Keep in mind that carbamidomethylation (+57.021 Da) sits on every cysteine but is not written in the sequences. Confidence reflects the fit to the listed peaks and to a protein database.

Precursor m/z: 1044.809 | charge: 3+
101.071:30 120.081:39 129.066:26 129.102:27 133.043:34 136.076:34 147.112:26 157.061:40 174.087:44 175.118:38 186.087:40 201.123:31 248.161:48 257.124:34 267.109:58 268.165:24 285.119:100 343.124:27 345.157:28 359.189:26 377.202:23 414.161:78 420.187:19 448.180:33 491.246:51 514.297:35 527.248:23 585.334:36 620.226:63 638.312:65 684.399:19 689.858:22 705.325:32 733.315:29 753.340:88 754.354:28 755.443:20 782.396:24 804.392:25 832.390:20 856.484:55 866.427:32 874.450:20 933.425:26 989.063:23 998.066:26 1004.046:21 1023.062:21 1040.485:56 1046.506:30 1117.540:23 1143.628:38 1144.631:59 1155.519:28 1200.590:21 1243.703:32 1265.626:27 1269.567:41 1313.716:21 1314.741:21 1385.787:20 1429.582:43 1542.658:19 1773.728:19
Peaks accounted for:
| m/z | ion |
|---|---|
| 285.119 | b3 |
| 753.340 | y6 |
| 638.312 | y5 |
| 620.226 | b6 |
| 267.109 | b3-H2O |
| 1040.485 | y9 |
| 491.246 | y4 |
| 248.161 | y2 |
| 1429.582 | y12 |
| 1269.567 | y11 |
| 186.087 | internal-GQ |
| 157.061 | b2 |
| 120.081 | imm(F) |
| 257.124 | a3 |
| 133.043 | imm(C(cam)) |
| 136.076 | imm(Y) |
| 448.180 | b4 |
| 866.427 | y7 |
| 201.123 | internal-SL |
| 101.071 | imm(Q) |
| 733.315 | b7 |
| 1155.519 | y10 |
| 345.157 | internal-ICA |
| 129.102 | y1-H2O |
| 129.066 | a2 |
| 359.189 | y3-H2O |
| 147.112 | y1 |
| 804.392 | a8 |
| 377.202 | y3 |
| 832.390 | b8 |
| 420.187 | a4 |
| 1542.658 | y13 |
| 1773.728 | y15 |
Matches:
* [Formyl]-AGQYDGLVELATICALCNDSSLDFNETK 20%
* AGQYDGLVELAT[Formyl]ICALCNDSSLDFNETK 20%

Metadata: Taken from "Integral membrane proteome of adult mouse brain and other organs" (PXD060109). The sample was taken from Mus musculus. The sample: genotype: wild type; material: skeletal muscle; extract: integral membrane fraction (carbonate-extracted); time: adult. Proteolysis: trypsin.